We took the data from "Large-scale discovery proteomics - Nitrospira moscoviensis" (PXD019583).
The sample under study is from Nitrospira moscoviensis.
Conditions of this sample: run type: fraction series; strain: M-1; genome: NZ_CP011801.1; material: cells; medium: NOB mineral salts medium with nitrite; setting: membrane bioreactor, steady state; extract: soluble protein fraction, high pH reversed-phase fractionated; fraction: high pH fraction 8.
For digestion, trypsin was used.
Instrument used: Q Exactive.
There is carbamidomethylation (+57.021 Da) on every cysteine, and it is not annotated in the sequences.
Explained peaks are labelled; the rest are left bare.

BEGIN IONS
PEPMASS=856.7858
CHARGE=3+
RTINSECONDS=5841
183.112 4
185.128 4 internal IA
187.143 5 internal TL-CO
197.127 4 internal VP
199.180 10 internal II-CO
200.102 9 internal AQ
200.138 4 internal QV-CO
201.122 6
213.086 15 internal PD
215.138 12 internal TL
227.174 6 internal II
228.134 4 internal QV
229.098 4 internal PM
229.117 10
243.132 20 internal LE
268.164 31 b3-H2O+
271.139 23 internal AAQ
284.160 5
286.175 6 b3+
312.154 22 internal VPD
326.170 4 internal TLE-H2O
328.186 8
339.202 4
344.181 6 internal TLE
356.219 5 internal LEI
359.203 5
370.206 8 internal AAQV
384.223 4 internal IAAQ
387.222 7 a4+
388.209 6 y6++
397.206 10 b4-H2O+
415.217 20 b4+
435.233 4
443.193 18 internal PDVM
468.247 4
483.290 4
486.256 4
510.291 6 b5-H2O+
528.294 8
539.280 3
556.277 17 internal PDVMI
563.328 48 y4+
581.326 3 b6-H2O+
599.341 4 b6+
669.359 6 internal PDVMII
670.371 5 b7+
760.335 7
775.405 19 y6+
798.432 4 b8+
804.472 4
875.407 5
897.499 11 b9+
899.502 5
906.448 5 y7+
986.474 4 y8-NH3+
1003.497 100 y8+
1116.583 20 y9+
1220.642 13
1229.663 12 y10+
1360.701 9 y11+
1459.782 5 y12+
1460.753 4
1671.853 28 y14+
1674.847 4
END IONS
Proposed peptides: {"ATLEIAAQVPDVMIIPMPDYRPK": 0.98}
PTMs: none | Elemental formula: C116H190N28O33S2 | Calculated mass: 2567.3492 Da | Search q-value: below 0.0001 | Protein match: 2-oxoglutarate:ferredoxin oxidoreductase delta subunit (forD, A0A0K2G932) | Residues: 88-110 | Residues the ladder does not order: A1-L3, I5-A6, P10-D11, P18-D19, Y20-K23